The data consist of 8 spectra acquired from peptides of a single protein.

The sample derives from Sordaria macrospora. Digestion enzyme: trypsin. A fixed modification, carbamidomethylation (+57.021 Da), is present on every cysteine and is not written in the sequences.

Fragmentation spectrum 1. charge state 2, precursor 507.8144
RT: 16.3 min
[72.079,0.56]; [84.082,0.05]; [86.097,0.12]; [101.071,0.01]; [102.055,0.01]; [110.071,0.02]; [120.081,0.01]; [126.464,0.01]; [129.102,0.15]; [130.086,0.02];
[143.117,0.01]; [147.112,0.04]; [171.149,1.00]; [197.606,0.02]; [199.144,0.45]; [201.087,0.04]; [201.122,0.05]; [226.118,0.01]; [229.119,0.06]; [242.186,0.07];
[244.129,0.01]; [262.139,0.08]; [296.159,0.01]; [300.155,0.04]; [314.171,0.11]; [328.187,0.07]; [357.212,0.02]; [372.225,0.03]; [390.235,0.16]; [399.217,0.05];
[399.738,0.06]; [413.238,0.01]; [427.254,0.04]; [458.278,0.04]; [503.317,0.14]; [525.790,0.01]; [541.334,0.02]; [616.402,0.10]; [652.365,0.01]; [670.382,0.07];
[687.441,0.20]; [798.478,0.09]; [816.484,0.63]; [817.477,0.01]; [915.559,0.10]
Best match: VVEAIIKDK
ID confidence: 0.99
Fragment matches:
mz,ion
171.149,a2
816.484,y7
72.079,immonium V
199.144,b2
687.441,y6
390.235,y3
129.102,y1-H2O
503.317,y4
86.097,immonium L/I
314.171,int(EAI)
616.402,y5
915.559,y8
798.478,y7-H2O
262.139,y2
328.187,b3
242.186,int(IK)
399.738,y7-H2O^2
229.119,int(VE)
399.217,b4
84.082,immonium K-NH3
201.122,int(VE-CO)
201.087,int(EA)
458.278,y8^2
147.112,y1
427.254,int(EAII)
300.155,int(VEA)
372.225,y3-H2O
357.212,int(IKD)
130.086,y1-NH3
413.238,int(VEAI)
102.055,immonium E
296.159,int(EAI-H2O)
244.129,y2-H2O

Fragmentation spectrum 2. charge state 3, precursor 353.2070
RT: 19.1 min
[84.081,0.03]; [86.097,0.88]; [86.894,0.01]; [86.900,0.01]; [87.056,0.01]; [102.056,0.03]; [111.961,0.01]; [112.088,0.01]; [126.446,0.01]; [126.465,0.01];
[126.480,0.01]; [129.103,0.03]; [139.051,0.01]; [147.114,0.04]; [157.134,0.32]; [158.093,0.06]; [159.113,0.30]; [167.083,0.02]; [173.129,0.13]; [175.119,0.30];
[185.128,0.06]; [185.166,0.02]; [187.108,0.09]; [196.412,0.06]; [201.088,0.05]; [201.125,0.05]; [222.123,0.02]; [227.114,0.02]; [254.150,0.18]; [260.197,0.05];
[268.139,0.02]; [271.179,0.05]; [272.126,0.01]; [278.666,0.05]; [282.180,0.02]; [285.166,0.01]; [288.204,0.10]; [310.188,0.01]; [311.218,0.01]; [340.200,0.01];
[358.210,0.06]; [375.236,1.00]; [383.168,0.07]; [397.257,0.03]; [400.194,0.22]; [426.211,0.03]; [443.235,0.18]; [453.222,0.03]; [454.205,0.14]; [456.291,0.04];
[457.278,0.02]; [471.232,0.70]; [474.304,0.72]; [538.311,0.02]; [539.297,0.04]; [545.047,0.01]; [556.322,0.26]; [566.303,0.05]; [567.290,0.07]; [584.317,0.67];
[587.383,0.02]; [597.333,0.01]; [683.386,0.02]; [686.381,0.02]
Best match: QRDALVSLR
ID confidence: 0.90
Fragment matches:
mz,ion
375.236,y3
86.097,immonium L/I
474.304,y4
471.232,b4
584.317,b5
157.134,int(AL-CO)
159.113,int(VS-CO)
175.119,y1
556.322,a5
400.194,b3
443.235,a4
454.205,b4-NH3
173.129,int(SL-CO)
288.204,y2
187.108,int(VS)
567.290,b5-NH3
383.168,b3-NH3
158.093,y1-NH3
185.128,int(AL)
358.210,y3-NH3
271.179,y2-NH3
201.125,int(SL)
566.303,b5-H2O
456.291,y4-H2O
453.222,b4-H2O
227.114,b4-H2O^2
683.386,b6
587.383,y5
268.139,b2-NH3
457.278,y4-NH3
285.166,b2
112.088,immonium R-NH3

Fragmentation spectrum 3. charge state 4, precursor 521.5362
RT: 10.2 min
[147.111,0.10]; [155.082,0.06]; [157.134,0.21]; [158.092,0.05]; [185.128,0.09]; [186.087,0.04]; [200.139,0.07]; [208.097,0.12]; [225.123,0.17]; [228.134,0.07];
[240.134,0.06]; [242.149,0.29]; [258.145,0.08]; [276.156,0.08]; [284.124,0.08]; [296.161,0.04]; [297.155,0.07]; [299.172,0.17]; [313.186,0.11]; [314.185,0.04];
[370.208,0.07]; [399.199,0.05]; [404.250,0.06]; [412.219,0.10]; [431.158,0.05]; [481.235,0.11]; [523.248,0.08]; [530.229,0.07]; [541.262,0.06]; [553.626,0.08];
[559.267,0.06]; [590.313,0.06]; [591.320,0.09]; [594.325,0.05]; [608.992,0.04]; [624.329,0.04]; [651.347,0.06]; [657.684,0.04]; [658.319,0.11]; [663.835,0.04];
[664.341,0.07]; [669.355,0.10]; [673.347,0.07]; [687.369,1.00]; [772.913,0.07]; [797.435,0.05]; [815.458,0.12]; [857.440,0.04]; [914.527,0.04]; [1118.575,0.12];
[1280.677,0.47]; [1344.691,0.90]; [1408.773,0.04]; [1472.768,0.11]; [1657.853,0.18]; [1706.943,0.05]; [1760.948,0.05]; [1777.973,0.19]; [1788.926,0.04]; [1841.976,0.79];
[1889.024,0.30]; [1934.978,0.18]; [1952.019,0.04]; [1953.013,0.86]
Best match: LQALNAKPEGM(ox)VKPGEKEK
ID confidence: 0.99
Fragment matches:
mz,ion
687.369,y6
1344.691,y12
1953.013,y18-NH3
1841.976,y17
1280.677,y12-CH4SO
242.149,b2
157.134,int(AL-CO)
1777.973,y17-CH4SO
1657.853,y15
299.172,int(ALN)
225.123,b2-NH3
1118.575,y10
815.458,y7
658.319,int(PEGM(ox)VK)
1472.768,y13
313.186,b3
147.111,y1
412.219,int(KPEG)
669.355,y6-H2O
185.128,int(AL)
276.156,y2
284.124,int(PEG)
258.145,y2-H2O
530.229,int(PEGM(ox)V)
664.341,y12-NH3^2
370.208,int(ALNA)
228.134,int(LN)
200.139,int(AK)
541.262,int(PGEKE)
404.250,y3
590.313,y5
155.082,int(PG)
431.158,int(PEGM(ox))
158.092,int(NA-CO)
594.325,b6-NH3
1706.943,y16-CH4SO
1952.019,y18-H2O
914.527,y8
186.087,int(NA)
296.161,b3-NH3
1408.773,y13-CH4SO
663.835,y12-H2O^2

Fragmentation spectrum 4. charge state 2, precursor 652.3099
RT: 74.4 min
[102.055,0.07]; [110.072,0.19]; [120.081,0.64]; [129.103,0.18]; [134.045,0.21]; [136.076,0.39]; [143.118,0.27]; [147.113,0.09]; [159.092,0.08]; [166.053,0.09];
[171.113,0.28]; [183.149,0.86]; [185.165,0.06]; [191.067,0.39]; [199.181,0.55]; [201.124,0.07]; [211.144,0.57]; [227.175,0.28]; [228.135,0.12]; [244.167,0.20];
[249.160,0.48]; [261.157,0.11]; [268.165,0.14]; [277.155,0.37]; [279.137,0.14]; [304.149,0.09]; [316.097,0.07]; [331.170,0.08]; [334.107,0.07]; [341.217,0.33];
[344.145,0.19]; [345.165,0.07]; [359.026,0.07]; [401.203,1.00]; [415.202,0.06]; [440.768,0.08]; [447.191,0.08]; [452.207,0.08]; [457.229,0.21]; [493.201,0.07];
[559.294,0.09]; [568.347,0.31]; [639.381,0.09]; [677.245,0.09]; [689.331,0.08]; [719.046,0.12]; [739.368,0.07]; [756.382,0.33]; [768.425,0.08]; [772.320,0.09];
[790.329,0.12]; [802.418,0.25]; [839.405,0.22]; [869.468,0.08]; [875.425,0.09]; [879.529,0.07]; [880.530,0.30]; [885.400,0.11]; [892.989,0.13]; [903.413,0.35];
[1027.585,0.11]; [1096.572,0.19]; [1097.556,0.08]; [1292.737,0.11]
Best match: LLDDLEGM(ox)PLGD
ID confidence: 0.99
Fragment matches:
mz,ion
401.203,y4
199.181,a2
191.067,y2
903.413,b8
756.382,b7
227.175,b2
134.045,y1
457.229,b4
344.145,int(LDD)
268.165,int(PLG)
885.400,b8-H2O
304.149,y3
447.191,int(LEGM(ox))
102.055,immonium E
334.107,int(EGM(ox))
316.097,int(EGM(ox)-H2O)
415.202,int(GM(ox)PL)

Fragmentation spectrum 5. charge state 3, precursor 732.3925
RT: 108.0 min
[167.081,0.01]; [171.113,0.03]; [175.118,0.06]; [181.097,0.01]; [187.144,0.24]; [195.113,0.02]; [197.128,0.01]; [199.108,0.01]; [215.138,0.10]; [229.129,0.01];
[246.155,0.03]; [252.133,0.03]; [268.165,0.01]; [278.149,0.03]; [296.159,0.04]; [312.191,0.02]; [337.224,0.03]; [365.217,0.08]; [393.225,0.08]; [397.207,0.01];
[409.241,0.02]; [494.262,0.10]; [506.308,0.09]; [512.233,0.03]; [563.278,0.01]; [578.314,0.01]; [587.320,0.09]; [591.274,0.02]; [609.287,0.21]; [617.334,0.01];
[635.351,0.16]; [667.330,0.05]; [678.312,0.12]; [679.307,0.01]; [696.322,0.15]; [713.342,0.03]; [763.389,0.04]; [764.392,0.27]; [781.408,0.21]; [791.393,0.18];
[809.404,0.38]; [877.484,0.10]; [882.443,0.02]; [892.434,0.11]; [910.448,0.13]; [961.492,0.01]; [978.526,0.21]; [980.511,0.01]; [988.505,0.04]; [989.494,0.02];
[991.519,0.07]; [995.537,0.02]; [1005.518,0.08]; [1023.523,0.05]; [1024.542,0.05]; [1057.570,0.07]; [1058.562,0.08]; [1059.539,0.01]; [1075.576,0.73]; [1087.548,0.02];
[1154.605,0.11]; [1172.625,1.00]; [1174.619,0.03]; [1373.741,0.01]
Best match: TLPPGLEDSLPPTLEELFAR
ID confidence: 0.99
Fragment matches:
mz,ion
1172.625,y10
1075.576,y9
764.392,y6
187.144,a2
609.287,int(PPGLED)
978.526,y8
635.351,y5
910.448,b9
1154.605,y10-H2O
892.434,b9-H2O
877.484,y7
215.138,b2
494.262,int(PPGLE)
506.308,y4
393.225,y3
1058.562,y9-NH3
365.217,int(LPPG)
1005.518,b10-H2O
1057.570,y9-H2O
175.118,y1
667.330,int(PPTLEE)
1023.523,b10
296.159,int(PPT)
278.149,int(PPT-H2O)
246.155,y2
512.233,int(PGLED)
252.133,int(PPG)
171.113,int(GL)
195.113,int(PP)
409.241,b4
312.191,b3
995.537,a10
181.097,int(PT-H2O)
268.165,int(PGL)
397.207,int(PGLE)
617.334,y5-H2O
199.108,int(PT)
197.128,b2-H2O
961.492,y8-NH3
229.129,y2-NH3

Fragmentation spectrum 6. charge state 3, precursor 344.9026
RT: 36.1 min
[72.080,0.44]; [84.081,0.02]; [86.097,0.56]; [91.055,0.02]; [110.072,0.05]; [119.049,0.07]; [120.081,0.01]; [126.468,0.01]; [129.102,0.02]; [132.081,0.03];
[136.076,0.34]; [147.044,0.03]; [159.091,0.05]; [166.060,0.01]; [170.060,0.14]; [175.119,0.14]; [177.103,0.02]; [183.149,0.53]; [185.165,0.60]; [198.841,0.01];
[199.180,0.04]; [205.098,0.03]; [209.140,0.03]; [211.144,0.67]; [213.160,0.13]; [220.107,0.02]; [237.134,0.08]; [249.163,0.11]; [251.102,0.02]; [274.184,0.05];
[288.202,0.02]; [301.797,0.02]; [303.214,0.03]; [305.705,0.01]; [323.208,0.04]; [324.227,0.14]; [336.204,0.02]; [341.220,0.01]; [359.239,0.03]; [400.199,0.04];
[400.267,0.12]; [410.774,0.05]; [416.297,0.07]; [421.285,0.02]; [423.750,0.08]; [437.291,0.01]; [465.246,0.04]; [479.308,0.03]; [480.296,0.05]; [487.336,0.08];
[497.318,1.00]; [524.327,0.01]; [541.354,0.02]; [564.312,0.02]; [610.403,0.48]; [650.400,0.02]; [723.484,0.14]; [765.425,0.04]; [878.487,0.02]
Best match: VLPLLPPKR
ID confidence: 0.99
Fragment matches:
mz,ion
497.318,y4
211.144,int(LP)
185.165,a2
86.097,immonium L/I
183.149,int(LP-CO)
610.403,y5
72.080,immonium V
175.119,y1
324.227,int(LPL)
723.484,y6
213.160,b2
400.267,y3
249.163,y4^2
480.296,y4-NH3
410.774,y7^2
274.184,y7^3
323.208,int(PPK)
303.214,y2
479.308,y4-H2O
84.081,immonium K-NH3
421.285,b8-NH3^2
305.705,y5^2
Probable second peptide in the scan: YVHVLDYALRK/4 at m/z 344.95, with b3 400.199, y3 416.297, y4 487.336, y5 650.400, y6 765.425

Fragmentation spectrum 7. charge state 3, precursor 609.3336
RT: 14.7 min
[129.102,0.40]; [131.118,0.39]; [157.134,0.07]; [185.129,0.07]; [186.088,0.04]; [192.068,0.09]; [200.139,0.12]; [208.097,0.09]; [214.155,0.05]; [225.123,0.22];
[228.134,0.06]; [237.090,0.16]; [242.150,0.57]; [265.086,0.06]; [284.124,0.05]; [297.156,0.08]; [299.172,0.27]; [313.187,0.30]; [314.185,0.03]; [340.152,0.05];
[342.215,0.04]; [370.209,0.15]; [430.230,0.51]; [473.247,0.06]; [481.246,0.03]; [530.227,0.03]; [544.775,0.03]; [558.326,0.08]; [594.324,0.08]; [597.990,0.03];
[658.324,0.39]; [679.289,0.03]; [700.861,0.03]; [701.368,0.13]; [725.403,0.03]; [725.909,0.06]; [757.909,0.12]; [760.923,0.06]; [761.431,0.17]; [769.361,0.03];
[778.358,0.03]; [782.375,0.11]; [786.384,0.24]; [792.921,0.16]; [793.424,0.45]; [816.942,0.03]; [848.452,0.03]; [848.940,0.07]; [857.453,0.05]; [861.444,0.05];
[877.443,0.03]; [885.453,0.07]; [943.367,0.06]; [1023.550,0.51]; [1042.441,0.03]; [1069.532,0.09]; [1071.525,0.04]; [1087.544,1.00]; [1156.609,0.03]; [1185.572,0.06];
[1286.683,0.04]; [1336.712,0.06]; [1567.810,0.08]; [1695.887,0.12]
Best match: LQALNAKPEGM(ox)VKPGEK
ID confidence: 0.99
Fragment matches:
mz,ion
1087.544,y10
242.150,b2
430.230,y4
1023.550,y10-CH4SO
129.102,y1-H2O
658.324,int(PEGM(ox)VK)
313.187,b3
299.172,int(ALN)
225.123,b2-NH3
792.921,y15^2
370.209,int(ALNA)
1695.887,y16-NH3
1069.532,y10-H2O
558.326,y5
1567.810,y15-NH3
594.324,b6-NH3
760.923,y15-CH4SO^2
1336.712,y13-CH4SO
861.444,y8
214.155,a2
284.124,int(PEG)
1286.683,y12
530.227,int(PEGM(ox)V)
314.185,int(NAK)
848.452,y16-NH3^2
700.861,y13^2

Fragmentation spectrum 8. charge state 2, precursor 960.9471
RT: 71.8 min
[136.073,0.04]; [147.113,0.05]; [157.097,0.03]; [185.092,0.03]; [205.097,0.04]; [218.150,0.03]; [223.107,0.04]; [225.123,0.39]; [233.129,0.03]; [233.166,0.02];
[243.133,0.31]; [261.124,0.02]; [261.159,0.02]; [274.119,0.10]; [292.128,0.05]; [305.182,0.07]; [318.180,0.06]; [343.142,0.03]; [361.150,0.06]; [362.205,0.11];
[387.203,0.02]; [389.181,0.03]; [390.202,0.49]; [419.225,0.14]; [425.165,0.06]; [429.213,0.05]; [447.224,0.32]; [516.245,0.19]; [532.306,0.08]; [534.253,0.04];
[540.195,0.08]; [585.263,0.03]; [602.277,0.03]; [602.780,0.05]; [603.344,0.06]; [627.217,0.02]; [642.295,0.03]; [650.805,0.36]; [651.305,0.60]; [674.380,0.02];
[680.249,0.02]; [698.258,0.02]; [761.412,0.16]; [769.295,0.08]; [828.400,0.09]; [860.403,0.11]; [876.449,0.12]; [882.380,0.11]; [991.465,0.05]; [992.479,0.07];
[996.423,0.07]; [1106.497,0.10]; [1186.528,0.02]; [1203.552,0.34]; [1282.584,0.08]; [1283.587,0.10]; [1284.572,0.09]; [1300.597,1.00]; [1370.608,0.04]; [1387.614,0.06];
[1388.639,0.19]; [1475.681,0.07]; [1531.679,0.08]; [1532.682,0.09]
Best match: (ac)-SLFGSSPPDDDSAALNSAK
ID confidence: 0.99
Fragment matches:
mz,ion
1300.597,y13
390.202,b3
225.123,b2-H2O
650.805,y13^2
1203.552,y12
447.224,b4
243.133,b2
516.245,b5-H2O
761.412,y8
419.225,y4
876.449,y9
362.205,a3
274.119,int(FGS-H2O)
1106.497,y11
1283.587,y13-NH3
1532.682,y16+i
1282.584,y13-H2O
532.306,y5
540.195,int(PPDDD)
1531.679,y16
305.182,y3
603.344,y6
425.165,int(PPDD)
1387.614,y14
318.180,int(LFG)
292.128,int(FGS)
991.465,y10
147.113,y1
429.213,b4-H2O
1370.608,y14-NH3
205.097,int(FG)
534.253,b5
157.097,int(SP-CO)
602.277,y12^2
185.092,int(SP)
218.150,y2
642.295,y13-NH3^2
261.159,int(LF)
233.166,int(LF-CO)
1186.528,y12-NH3
674.380,y7

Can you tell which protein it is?
Sorting nexin MVP1 (SMACR_02076, A0A8S8ZVA5).

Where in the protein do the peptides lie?
SLFGSSPPDDDSAALNSAK (2-20), VLPLLPPKR (460-468), TLPPGLEDSLPPTLEELFAR (538-557), QRDALVSLR (654-662), LQALNAKPEGMVKPGEK (690-706), LQALNAKPEGMVKPGEKEK (690-708), VVEAIIKDK (709-717), LLDDLEGMPLGD (773-784).

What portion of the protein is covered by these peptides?
Residues covered: 97; residues in the protein: 784; coverage: 12%.